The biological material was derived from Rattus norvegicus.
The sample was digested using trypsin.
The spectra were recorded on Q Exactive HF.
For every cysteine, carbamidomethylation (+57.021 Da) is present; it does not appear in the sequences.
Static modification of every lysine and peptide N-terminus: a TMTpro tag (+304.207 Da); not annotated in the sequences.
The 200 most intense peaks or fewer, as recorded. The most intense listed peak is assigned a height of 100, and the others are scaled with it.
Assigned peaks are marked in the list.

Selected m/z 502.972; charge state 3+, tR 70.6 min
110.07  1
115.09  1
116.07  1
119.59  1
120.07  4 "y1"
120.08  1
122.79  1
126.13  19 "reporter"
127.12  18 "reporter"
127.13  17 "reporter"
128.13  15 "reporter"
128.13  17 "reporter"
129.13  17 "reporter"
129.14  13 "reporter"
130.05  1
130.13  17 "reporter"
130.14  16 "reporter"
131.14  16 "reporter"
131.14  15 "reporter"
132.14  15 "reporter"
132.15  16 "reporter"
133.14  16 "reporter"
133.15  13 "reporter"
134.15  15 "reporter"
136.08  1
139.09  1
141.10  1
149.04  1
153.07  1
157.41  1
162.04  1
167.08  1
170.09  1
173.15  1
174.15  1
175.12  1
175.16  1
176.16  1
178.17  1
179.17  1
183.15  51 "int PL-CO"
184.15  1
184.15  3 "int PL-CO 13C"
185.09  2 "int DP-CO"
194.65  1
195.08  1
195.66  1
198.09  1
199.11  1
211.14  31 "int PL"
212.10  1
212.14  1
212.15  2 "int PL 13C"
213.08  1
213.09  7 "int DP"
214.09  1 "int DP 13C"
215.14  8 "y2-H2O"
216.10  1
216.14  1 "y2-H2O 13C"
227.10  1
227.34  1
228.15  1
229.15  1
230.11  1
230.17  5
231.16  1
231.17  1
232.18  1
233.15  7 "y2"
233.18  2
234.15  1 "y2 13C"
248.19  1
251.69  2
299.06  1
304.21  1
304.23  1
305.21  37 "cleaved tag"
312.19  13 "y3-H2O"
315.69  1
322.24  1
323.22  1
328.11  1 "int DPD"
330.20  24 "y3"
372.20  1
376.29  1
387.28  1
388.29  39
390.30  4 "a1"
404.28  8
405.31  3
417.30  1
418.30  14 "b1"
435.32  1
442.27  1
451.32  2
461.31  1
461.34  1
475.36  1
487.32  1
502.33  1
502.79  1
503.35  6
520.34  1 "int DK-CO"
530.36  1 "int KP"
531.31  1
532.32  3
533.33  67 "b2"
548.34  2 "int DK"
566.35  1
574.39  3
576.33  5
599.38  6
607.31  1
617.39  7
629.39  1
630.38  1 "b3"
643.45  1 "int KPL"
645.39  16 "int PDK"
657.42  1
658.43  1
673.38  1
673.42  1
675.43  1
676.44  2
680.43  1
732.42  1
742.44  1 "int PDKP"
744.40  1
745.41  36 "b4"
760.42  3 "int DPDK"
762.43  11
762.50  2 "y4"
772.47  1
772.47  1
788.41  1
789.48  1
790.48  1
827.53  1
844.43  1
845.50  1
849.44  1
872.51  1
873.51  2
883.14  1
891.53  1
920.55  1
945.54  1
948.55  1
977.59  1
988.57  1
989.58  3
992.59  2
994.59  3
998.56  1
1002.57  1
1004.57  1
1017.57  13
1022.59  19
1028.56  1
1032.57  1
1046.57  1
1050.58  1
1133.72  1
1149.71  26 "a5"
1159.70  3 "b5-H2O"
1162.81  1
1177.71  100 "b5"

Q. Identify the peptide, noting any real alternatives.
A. LDPDKPLT
Match probability: 99%
Also possible: none